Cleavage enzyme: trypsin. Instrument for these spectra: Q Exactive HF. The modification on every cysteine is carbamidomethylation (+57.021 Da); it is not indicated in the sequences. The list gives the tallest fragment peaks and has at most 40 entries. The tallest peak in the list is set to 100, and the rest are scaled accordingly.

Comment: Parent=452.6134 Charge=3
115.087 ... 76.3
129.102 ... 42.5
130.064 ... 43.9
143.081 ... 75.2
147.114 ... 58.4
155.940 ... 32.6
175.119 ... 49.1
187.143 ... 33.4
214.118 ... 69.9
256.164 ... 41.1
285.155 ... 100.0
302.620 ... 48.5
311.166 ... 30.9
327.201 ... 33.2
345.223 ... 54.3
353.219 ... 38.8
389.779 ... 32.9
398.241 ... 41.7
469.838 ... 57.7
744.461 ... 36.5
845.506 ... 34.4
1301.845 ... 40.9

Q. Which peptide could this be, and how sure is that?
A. AAAALITGNTIVIK (99%)

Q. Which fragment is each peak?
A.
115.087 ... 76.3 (a2)
129.102 ... 42.5 (y1-H2O)
130.064 ... 43.9 (?)
143.081 ... 75.2 (b2)
147.114 ... 58.4 (y1)
155.940 ... 32.6 (?)
175.119 ... 49.1 (?)
187.143 ... 33.4 (?)
214.118 ... 69.9 (b3)
256.164 ... 41.1 (internal-AAL)
285.155 ... 100.0 (b4)
302.620 ... 48.5 (?)
311.166 ... 30.9 (?)
327.201 ... 33.2 (internal-AAAL)
345.223 ... 54.3 (?)
353.219 ... 38.8 (?)
389.779 ... 32.9 (?)
398.241 ... 41.7 (b5)
469.838 ... 57.7 (?)
744.461 ... 36.5 (y7)
845.506 ... 34.4 (y8)
1301.845 ... 40.9 (?)

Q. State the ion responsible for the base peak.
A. The peak at m/z 285.155 is the ion b4, which here means the first 4 residues (AAAA), charge 1+.

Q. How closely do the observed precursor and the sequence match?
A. Expected m/z 452.6134; deviation 0.0 ppm.